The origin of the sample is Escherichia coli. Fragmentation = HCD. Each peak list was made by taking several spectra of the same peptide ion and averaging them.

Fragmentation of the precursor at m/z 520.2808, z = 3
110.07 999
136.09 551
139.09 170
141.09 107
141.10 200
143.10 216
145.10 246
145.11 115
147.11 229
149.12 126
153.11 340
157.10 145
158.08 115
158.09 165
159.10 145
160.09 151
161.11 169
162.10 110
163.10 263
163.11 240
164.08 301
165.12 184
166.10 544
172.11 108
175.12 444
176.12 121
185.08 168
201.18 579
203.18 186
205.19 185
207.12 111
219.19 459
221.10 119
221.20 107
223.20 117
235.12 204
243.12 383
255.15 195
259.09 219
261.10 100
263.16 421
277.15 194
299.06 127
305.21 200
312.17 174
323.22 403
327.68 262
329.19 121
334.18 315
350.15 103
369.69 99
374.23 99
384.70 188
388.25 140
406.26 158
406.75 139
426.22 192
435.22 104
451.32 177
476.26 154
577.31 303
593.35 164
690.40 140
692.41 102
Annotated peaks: y1 175.12 | y5 593.35 | y6 692.41 | b2(2+) 277.15 | b3(2+) 334.18 | b4(2+) 369.69 | y1-NH3 158.09 | a1 388.25 | Imm-H 110.07 | tag ion 305.21
Top hit: (itraq8)-E(pyro)HNAEVTGFIR (0.99)
Formula: C62[13C]7H107N20[15N]O20 | Source protein: Elongation factor Ts (tsf, P0A6P1) | Residues: 248-258 | Protein's organism: Escherichia coli